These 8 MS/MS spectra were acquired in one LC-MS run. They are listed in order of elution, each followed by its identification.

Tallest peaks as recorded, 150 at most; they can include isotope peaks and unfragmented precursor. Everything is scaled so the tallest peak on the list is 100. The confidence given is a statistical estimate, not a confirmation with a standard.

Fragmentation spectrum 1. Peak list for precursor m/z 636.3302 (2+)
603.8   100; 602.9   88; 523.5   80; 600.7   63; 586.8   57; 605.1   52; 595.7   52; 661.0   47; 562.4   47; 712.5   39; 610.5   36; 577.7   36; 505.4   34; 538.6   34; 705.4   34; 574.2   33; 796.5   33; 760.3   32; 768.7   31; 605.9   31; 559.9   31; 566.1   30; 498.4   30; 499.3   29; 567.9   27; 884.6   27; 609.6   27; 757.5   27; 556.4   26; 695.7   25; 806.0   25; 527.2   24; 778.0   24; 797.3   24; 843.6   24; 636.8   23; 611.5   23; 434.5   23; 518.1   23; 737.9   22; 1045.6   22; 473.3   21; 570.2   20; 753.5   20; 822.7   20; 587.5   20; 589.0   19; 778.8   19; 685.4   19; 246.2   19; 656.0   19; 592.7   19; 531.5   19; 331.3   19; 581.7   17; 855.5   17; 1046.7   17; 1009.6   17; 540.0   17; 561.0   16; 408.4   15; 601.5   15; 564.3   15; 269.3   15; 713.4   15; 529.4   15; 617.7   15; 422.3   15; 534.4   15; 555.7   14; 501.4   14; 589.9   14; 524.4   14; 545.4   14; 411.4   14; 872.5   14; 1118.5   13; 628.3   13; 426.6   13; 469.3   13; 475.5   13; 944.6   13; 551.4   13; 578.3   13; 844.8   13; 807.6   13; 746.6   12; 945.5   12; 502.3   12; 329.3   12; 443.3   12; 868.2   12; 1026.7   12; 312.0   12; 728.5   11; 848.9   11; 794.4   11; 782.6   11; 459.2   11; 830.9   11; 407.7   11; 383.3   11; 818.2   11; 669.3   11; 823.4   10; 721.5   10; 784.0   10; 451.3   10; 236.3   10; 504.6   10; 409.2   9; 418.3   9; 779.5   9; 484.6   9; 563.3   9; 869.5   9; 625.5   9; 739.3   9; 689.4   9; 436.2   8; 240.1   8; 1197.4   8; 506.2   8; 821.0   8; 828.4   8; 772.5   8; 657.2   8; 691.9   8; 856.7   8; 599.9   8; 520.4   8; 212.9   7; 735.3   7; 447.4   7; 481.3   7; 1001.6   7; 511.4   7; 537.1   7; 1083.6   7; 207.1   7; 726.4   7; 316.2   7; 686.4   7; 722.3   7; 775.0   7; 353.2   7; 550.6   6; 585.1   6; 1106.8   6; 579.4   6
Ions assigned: y2 246.2; y3 383.3; y5 511.4; y6 625.5; y7 712.5; y9 944.6; y10 1045.6; y10^2+ 523.5; y4-H2O 436.2; y7 M+1 713.4; y10 M+1 1046.7
Rank 1: LITTMSNGAHAR 0.90
Elemental formula: C52H90N18O17S
Residues the ladder does not order: T4-M5, G8-A9, A11-R12

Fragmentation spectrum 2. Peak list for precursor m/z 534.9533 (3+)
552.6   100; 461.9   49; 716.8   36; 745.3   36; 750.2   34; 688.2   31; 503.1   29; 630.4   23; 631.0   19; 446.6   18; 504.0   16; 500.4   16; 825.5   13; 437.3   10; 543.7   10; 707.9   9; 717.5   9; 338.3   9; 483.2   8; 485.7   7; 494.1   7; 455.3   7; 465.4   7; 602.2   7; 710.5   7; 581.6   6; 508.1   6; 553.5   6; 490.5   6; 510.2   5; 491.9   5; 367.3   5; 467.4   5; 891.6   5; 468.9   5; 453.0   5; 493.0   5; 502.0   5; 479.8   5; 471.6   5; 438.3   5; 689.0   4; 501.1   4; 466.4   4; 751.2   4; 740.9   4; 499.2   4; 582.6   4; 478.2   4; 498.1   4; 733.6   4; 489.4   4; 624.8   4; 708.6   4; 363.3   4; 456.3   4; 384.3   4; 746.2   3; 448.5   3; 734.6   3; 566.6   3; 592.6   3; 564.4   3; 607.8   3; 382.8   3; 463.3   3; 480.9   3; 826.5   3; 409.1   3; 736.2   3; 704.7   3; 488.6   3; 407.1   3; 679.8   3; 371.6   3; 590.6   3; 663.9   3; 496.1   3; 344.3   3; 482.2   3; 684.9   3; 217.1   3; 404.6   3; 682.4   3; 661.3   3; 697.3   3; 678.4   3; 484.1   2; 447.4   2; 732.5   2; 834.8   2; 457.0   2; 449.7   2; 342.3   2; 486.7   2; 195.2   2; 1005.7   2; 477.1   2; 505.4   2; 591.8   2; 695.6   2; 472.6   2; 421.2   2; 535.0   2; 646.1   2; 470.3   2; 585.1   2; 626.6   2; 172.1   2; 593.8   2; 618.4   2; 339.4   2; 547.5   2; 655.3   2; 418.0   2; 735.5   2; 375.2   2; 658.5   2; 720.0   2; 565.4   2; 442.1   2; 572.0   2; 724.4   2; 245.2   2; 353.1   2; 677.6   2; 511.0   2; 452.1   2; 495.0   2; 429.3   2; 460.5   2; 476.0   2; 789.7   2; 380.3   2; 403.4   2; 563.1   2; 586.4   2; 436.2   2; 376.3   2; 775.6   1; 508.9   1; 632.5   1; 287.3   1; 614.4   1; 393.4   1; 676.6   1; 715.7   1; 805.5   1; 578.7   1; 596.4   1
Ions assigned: y10^2+ 446.6; y11^2+ 503.1; y12^2+ 552.6; y14^2+ 630.4; y15^2+ 688.2; y16^2+ 716.8; y17^2+ 745.3; b2 172.1; b6 500.4; y10-H2O^2+ 437.3; b6-NH3 483.2; y12-H2O^2+ or y12-NH3^2+ 543.7; y16-NH3^2+ or y16-H2O^2+ 707.9; b6-NH3 M+1 484.1
Rank 1: NGGDGVVLGTGSVSGAKK 0.99
Elemental formula: C66H115N21O25
Residues the ladder does not order: G5-V6, G9-K18

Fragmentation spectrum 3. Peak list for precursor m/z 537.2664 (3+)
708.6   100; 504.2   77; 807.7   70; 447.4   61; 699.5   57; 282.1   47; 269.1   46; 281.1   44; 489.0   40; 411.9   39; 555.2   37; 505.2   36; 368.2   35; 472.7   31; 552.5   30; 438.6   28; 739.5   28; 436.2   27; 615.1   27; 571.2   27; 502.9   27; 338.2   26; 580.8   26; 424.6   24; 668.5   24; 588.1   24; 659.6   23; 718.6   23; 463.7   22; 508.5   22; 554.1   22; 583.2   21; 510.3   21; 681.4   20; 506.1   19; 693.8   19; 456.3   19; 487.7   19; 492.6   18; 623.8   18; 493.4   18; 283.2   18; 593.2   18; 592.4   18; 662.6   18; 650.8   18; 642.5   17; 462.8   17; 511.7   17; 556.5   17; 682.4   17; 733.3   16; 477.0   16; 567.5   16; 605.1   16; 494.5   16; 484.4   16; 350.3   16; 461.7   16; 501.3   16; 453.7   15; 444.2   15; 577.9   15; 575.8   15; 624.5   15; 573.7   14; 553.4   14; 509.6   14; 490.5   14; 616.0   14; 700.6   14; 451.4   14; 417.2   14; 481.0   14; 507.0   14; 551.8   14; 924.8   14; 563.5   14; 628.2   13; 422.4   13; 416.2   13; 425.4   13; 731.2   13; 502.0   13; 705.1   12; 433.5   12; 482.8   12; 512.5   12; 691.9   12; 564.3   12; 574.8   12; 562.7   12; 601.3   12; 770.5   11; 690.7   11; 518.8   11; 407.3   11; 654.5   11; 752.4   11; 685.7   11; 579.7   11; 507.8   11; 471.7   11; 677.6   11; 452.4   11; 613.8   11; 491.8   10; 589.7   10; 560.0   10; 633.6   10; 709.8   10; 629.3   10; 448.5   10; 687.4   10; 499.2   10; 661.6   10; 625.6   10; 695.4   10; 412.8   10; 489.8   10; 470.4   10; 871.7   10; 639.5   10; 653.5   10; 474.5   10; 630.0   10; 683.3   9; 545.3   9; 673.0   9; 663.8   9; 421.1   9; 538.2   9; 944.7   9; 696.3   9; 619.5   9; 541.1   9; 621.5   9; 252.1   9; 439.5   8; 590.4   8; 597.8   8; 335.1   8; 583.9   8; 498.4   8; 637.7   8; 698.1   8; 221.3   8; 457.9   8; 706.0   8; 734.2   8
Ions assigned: y2 338.2; y3 451.4; y4 552.5; y5 699.5; y6 770.5; y7 871.7; b2 269.1; b5 555.2; b6 668.5; b7 739.5; b13^2+ 718.6; b8-H2O^2+ 411.9; b9-H2O^2+ 447.4; y4 M+1 553.4; y5 M+1 700.6
Rank 1: MHTNALATAM(ox)TLYR 0.99
Elemental formula: C68H112N20O21S2
Residues the ladder does not order: M1-H2, T3-A5

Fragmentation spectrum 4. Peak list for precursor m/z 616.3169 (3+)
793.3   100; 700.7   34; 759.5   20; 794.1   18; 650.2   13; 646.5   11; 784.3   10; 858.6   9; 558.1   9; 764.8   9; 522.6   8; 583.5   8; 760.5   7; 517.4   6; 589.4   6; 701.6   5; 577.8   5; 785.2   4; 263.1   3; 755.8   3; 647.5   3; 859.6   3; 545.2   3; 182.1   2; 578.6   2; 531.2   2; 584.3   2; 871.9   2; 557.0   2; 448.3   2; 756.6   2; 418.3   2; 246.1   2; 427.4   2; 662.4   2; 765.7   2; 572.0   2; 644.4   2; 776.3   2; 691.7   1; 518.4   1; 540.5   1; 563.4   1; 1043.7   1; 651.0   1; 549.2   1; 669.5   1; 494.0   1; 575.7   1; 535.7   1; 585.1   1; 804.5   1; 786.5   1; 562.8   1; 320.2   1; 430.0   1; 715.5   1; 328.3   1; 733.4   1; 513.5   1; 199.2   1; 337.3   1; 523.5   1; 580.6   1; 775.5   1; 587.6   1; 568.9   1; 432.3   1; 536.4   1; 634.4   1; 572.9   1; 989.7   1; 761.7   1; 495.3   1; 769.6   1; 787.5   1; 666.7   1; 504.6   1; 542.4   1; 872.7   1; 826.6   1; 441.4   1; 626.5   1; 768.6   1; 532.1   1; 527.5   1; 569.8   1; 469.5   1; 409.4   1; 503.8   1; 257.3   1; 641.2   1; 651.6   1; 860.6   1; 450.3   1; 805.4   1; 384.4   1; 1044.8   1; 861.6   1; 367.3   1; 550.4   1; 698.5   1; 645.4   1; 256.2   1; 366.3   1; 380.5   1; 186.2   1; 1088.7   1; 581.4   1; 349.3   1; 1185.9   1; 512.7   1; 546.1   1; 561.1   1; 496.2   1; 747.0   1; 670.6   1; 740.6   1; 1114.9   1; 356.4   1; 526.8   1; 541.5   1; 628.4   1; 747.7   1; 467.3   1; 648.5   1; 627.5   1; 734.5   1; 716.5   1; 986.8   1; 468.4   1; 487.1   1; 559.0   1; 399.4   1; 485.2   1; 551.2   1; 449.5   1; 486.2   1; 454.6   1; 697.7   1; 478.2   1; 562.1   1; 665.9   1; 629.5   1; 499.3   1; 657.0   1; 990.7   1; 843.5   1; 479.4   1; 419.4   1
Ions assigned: y4 517.4; y5 646.5; y6 759.5; y7 858.6; y9^2+ 522.6; y10^2+ 558.1; y12^2+ 650.2; y13^2+ 700.7; y14^2+ 764.8; y15^2+ 793.3; b2 263.1; b11^2+ 545.2; y15-H2O^2+ 784.3; y4 M+1 518.4; y5 M+1 647.5; y6 M+1 760.5; y7 M+1 859.6
Rank 1: DM(ox)GQTIAAGKVLEVNER 0.99
Elemental formula: C76H131N23O28S
Residues the ladder does not order: D1-M2, I6-A7, G9-K10, V14-R17

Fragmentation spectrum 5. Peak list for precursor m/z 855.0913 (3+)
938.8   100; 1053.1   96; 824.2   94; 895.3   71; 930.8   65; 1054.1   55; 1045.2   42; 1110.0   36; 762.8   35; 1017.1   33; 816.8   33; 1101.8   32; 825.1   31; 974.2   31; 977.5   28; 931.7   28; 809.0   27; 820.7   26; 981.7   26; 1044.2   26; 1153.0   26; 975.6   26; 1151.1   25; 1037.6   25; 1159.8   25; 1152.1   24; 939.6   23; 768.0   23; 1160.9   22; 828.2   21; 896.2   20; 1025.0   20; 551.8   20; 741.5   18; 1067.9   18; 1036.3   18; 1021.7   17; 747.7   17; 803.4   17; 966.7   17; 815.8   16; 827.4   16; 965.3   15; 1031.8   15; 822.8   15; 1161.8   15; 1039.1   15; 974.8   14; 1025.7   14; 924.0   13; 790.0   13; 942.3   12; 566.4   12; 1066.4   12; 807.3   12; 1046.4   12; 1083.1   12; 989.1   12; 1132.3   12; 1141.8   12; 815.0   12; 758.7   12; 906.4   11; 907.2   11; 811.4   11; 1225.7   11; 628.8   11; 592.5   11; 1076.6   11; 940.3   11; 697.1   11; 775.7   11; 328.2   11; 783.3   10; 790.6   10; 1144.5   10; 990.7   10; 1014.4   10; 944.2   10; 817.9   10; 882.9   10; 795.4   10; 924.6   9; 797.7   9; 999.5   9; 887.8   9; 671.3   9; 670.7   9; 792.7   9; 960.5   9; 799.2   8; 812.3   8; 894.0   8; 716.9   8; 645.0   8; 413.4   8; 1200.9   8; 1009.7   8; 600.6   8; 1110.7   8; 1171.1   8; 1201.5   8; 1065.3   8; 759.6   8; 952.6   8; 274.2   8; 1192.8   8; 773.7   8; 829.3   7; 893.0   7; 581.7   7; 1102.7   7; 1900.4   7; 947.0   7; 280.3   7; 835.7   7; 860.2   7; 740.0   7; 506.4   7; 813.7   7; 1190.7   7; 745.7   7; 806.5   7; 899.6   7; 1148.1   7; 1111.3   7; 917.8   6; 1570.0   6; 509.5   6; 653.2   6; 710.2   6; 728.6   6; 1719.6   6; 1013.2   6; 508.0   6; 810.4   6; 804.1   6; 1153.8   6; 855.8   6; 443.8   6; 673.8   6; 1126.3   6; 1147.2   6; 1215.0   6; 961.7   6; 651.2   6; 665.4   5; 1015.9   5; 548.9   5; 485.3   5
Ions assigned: y5^2+ 274.2; y10 1101.8; y14^2+ 775.7; y15^2+ 824.2; y17^2+ 895.3; y18^2+ 938.8; y19^2+ 974.2; y20^2+ 1025.0; y21^2+ 1053.1; y22^2+ 1110.0; b11 1014.4; b3-H2O 328.2; b14-H2O^2+ 665.4; y10 M+1 1102.7
Rank 1: MITLGTASAAPGEM(ox)DVGRLEVGESR 0.98
Elemental formula: C105H179N31O39S2
Residues the ladder does not order: M1-T3, G12-D15, V16-E20, V21-R25

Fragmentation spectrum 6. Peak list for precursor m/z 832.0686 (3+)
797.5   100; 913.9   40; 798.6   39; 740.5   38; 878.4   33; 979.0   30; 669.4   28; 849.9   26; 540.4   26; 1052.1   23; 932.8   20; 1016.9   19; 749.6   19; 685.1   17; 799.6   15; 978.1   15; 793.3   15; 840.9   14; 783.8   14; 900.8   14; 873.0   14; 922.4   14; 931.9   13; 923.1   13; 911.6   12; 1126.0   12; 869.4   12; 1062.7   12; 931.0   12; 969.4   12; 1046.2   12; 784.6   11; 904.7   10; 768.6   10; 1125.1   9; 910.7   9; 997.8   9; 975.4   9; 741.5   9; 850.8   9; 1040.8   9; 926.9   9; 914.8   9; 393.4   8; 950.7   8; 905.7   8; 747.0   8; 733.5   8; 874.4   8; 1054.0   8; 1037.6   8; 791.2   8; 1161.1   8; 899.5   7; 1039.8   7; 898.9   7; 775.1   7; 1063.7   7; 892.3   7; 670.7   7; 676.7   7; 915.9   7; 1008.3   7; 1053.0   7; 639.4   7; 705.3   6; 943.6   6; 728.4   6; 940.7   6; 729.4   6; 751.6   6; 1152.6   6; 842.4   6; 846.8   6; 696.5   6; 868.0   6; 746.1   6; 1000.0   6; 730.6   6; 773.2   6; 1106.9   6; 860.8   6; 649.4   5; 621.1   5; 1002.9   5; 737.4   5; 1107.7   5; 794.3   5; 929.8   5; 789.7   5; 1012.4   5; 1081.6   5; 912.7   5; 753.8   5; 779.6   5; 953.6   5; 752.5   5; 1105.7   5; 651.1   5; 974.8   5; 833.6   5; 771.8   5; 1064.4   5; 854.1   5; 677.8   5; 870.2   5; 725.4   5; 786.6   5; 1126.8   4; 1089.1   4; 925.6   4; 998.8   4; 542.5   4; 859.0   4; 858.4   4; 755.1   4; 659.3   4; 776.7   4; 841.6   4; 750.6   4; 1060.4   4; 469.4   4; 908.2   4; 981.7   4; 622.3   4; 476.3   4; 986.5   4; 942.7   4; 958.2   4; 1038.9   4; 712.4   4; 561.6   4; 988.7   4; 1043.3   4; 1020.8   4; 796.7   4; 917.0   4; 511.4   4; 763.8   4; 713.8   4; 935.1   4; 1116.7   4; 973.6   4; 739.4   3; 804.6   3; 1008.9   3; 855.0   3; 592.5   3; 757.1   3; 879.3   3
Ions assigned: y3 393.4; y4 540.4; y5 669.4; y6 740.5; y7 797.5; y8 910.7; b7 768.6; b9 940.7; b13^2+ 685.1; b14^2+ 749.6; b15^2+ 793.3; b16^2+ 849.9; b17^2+ 878.4; b18^2+ 913.9; b19^2+ 978.1; b21^2+ 1125.1; y6 M+1 741.5; y7 M+1 798.6
Rank 1: RLLGEAQGDVEEAESLGAEFM(ox)AR 0.99
Elemental formula: C104H168N30O39S
Residues the ladder does not order: R1-Q7, G8-D9, V10-A13, A22-R23

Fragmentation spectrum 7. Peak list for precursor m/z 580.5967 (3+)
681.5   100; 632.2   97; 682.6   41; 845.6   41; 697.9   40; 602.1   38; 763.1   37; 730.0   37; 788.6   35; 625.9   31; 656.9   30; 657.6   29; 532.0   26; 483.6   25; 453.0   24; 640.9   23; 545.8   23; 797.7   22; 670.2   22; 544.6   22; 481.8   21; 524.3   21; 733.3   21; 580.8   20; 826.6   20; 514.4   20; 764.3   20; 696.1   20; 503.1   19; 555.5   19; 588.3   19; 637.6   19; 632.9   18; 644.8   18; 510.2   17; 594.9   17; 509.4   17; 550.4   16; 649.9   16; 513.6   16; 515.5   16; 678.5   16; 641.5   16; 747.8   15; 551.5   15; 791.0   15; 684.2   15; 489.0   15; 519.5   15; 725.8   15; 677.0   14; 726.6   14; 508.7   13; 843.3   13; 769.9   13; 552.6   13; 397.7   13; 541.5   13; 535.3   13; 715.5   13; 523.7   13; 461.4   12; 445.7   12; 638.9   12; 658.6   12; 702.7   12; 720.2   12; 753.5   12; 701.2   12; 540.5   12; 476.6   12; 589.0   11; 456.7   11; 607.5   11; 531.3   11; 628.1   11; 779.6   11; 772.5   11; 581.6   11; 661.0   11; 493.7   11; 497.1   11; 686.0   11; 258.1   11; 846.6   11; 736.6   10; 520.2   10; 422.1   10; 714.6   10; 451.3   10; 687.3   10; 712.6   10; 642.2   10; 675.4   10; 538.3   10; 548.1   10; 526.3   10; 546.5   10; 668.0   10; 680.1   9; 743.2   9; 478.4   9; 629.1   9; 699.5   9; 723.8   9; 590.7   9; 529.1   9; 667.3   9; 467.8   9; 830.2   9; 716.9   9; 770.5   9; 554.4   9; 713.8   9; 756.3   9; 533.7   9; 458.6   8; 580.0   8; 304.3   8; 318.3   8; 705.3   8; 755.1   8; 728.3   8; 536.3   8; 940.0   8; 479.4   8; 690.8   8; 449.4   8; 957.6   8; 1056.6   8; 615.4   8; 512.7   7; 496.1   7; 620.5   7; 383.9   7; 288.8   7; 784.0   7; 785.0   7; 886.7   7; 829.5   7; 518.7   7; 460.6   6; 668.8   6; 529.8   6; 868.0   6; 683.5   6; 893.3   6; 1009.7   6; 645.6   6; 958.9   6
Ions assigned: y5 657.6; y6 788.6; y7 845.6; y8^2+ 489.0; y11^2+ 641.5; y12^2+ 670.2; b16^2+ or y15-H2O^2+ 797.7; y5 M+1 658.6; y7 M+1 846.6
Rank 1: AGEGSGFGTMGMFYTVK 0.95
Elemental formula: C77H114N18O24S2
Residues the ladder does not order: A1-S5, F7-T9, F13-K17

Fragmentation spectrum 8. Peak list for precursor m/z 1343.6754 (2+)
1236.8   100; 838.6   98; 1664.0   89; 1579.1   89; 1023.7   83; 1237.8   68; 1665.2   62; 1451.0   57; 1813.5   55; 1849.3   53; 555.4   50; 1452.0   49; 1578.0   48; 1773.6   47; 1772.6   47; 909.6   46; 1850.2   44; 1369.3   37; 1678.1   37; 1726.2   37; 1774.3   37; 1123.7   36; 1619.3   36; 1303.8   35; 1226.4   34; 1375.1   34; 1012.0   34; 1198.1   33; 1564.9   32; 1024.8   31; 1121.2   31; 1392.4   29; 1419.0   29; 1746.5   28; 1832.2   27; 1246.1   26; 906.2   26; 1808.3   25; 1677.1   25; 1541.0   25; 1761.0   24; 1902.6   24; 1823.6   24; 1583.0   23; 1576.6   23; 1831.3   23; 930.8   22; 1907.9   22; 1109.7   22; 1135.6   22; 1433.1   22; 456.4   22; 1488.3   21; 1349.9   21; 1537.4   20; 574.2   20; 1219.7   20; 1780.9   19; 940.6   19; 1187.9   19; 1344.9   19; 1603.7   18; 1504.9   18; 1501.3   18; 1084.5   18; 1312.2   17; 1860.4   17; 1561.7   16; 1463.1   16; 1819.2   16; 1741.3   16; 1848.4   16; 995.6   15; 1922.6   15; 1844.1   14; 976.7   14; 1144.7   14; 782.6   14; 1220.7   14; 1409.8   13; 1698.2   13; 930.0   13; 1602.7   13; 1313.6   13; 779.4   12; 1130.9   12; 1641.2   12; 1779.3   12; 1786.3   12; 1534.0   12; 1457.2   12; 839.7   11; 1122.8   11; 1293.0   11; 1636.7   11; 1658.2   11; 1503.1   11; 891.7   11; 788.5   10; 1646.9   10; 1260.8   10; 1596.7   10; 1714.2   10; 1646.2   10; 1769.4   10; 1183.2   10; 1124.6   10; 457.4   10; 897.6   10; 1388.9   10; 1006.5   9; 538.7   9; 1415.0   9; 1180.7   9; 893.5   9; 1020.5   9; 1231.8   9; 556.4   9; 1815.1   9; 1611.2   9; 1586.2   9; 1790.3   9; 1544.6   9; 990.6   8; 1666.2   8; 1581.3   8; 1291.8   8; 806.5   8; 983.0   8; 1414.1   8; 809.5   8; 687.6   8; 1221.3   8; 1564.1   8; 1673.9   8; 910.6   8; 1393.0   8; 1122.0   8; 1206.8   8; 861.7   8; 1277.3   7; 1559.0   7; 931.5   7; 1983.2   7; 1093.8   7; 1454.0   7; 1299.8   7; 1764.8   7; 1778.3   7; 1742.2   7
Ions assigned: y4 456.4; y5 555.4; y8 838.6; y9 909.6; y10 1023.7; y11 1122.8; y12 1236.8; y13 1349.9; y15 1578.0; y16 1677.1; b10 1109.7; b13 1451.0; b14 1564.9; b15 1664.0; b11-H2O 1206.8; b15-NH3 1646.9; b16-NH3 1761.0; y5 M+1 556.4; y8 M+1 839.7; y9 M+1 910.6; y10 M+1 1024.8; y12 M+1 1237.8; b13 M+1 1452.0; b15 M+1 1665.2
Rank 1: VFGTDVFDEVDLLNVNAPADVPSPR 0.99
Elemental formula: C120H184N30O40
Residues the ladder does not order: V1-E9, D11-L12, P18-D20, P22-R25

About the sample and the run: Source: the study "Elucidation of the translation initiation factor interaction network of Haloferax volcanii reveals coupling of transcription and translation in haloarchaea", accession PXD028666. The sample under study is from Haloferax volcanii. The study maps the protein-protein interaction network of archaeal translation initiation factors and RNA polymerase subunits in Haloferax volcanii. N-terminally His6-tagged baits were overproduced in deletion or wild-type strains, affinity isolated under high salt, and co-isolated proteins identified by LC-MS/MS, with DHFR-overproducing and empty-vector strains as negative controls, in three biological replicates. Conditions of this sample: material: cytoplasmic extract, nickel affinity eluate; extract: His6-tag co-affinity isolation, tryptic digest. Proteolysis: trypsin. Instrument = LTQ Orbitrap Velos; fragmentation = CID. Expect fragment mass errors of up to 0.5 m/z.